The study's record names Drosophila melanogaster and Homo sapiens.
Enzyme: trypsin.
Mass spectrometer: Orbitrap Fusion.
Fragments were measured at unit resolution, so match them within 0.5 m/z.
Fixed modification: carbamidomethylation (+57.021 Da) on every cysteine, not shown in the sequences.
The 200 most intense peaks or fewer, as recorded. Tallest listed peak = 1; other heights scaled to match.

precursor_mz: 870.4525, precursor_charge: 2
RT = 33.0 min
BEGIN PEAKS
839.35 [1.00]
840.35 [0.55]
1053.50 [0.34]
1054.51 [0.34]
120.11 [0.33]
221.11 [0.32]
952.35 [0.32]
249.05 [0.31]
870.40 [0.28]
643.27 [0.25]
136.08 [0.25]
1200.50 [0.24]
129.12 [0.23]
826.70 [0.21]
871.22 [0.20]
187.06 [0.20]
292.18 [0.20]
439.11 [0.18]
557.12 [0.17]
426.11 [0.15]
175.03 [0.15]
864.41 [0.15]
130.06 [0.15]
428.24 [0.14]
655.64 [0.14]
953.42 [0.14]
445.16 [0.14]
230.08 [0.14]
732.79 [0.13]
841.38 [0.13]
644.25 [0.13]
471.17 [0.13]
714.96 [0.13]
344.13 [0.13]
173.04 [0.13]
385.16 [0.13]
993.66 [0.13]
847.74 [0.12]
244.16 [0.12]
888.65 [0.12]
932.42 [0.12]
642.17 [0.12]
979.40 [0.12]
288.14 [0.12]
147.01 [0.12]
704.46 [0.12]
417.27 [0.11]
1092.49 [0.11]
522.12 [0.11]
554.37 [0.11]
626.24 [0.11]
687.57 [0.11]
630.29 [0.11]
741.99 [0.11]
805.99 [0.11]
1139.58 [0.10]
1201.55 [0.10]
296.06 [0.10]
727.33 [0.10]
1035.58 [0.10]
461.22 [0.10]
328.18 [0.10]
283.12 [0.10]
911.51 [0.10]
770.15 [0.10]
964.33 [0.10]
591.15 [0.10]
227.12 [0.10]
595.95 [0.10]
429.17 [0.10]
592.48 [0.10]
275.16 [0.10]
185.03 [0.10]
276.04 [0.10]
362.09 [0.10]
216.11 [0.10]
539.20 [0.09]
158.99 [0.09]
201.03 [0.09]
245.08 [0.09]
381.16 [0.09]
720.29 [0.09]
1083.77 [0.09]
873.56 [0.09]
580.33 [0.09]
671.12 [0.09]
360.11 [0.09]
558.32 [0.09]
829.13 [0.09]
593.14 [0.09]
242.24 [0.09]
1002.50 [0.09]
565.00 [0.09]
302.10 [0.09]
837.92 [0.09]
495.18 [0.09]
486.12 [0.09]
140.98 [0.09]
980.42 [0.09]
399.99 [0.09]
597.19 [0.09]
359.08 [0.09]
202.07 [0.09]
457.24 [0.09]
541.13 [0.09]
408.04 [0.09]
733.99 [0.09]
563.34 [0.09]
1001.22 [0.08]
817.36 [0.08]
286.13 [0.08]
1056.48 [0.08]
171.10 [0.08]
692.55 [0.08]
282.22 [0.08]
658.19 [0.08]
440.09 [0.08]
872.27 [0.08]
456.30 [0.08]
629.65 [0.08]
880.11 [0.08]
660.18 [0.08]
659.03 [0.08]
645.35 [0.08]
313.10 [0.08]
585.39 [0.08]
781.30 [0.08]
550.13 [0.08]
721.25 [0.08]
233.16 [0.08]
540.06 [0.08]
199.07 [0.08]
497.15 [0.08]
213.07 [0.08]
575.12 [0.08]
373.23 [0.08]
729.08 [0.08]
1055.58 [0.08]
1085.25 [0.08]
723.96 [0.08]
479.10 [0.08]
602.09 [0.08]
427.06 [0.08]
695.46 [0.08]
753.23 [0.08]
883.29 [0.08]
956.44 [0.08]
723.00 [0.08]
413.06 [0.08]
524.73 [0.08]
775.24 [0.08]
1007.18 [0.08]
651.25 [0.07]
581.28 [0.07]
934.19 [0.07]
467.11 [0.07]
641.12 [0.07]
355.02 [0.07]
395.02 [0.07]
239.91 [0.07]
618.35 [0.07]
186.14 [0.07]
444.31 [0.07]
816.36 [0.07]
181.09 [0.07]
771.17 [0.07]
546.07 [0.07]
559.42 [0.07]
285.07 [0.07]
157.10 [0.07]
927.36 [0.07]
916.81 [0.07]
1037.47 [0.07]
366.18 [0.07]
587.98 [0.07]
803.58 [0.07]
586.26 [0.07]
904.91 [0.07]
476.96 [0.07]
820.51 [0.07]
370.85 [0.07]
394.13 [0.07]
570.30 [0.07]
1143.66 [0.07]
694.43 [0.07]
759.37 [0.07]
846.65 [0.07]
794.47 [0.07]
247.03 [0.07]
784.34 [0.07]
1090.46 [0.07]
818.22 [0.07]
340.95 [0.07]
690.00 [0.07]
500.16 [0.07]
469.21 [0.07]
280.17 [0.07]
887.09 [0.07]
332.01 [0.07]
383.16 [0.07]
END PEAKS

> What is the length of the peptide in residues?
Residue count: 14.

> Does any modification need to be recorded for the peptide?
No, there is none to report.

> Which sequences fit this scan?
  TFYQFTLPVPEELR | 0.99

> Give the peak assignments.
120.11 immonium F; 136.08 immonium Y; 157.10 y1-H2O+; 175.03 y1+; 221.11 a2+; 249.05 b2+; 288.14 y2+; 394.13 b3-H2O+; 417.27 y3+; 522.12 b4-H2O+; 626.24 y5-NH3+; 643.27 y5+; 644.25 y5+ isotope; 839.35 y7+; 840.35 y7+ isotope; 883.29 b7-H2O+; 952.35 y8+; 953.42 y8+ isotope; 1053.50 y9+; 1200.50 y10+; 1201.55 y10+ isotope

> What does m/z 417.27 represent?
The annotation at m/z 417.27 is y3+, which stands for the last 3 residues (ELR), charge 1+.

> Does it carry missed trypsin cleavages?
Missed cleavages: none.

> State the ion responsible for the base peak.
Ion y7+ is the peak at m/z 839.35: the last 7 residues (PVPEELR), charge 1+.